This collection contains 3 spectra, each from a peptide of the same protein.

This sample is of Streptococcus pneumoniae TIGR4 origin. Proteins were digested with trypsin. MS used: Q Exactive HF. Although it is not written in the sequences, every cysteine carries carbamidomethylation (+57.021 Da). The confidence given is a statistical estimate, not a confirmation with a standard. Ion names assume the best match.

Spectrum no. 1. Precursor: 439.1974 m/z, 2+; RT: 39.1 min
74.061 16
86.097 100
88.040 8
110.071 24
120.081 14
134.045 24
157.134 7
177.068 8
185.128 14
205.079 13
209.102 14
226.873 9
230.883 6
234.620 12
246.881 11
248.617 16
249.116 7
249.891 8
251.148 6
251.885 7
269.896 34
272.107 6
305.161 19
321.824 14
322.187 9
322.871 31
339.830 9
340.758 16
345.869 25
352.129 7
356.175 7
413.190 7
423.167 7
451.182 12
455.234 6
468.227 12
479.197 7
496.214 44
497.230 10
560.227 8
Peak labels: y1+ = 134.045, y2+ = 205.079, y4+ = 455.234, b3+ = 352.129, b4+ = 423.167, b5+ = 560.227, a2+ = 177.068, AHL internal = 322.187, GFAH internal = 413.190, imm L/I = 86.097, imm D = 88.040, imm H = 110.071, imm F = 120.081
Candidate peptides:
1. M(+15.99)GFAHLAD 0.99

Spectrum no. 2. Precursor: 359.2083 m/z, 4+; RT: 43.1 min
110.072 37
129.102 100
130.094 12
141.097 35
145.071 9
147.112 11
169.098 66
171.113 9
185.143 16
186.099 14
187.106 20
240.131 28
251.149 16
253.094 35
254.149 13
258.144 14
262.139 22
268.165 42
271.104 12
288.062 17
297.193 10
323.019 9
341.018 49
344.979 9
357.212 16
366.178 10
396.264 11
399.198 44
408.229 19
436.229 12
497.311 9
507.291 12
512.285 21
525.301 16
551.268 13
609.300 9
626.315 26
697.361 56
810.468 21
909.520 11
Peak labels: y1+ = 147.112, y2+ = 262.139, y3+ = 399.198, y4+ = 512.285, y5+ = 626.315, y6+ = 697.361, y8+ = 909.520, b3+ = 357.212, b5+ = 525.301, y1-H2O+ = 129.102, y5-NH3+ = 609.300, b5-H2O+ = 507.291, b5-H2O++ = 254.149, PAV internal = 268.165, KPA internal = 297.193, LHD internal = 366.178, ANLH internal = 436.229, imm H = 110.072
Candidate peptides:
1. VEKPAVIANLHDK 0.99

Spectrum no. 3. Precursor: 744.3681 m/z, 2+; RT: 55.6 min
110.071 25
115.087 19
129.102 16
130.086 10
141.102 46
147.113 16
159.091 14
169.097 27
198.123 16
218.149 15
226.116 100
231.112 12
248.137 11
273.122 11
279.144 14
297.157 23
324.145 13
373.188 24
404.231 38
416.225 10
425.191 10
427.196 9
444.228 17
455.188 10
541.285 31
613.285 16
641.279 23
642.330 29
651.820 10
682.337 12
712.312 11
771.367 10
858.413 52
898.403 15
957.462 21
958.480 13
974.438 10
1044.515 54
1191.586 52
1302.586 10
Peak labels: y1+ = 147.113, y2+ = 218.149, y3+ = 404.231, y4+ = 541.285, y5+ = 642.330, y6+ = 771.367, y7+ = 858.413, y8+ = 957.462, y9+ = 1044.515, y10+ = 1191.586, b2+ = 169.097, b3+ = 297.157, b4+ = 444.228, y1-H2O+ = 129.102, y1-NH3+ = 130.086, y11-NH3+ = 1302.586, y11-NH3++ = 651.820, b3-H2O+ = 279.144, b4-NH3+ = 427.196, a2+ = 141.102, HW internal = 324.145, PQF internal = 373.188, THW internal = 425.191, SETH internal = 455.188, imm H = 110.071, imm W = 159.091
Candidate peptides:
1. APQFSVSETHWAK 0.99

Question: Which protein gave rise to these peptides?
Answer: Oligopeptide transport ATP-binding protein AmiE (amiE, P0A2U8).

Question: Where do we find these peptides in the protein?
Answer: APQFSVSETHWAK (308-320), VEKPAVIANLHDK (331-343), MGFAHLAD (348-355).

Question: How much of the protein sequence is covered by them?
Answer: The sequence coverage is 34 of 355 residues, equal to 10%.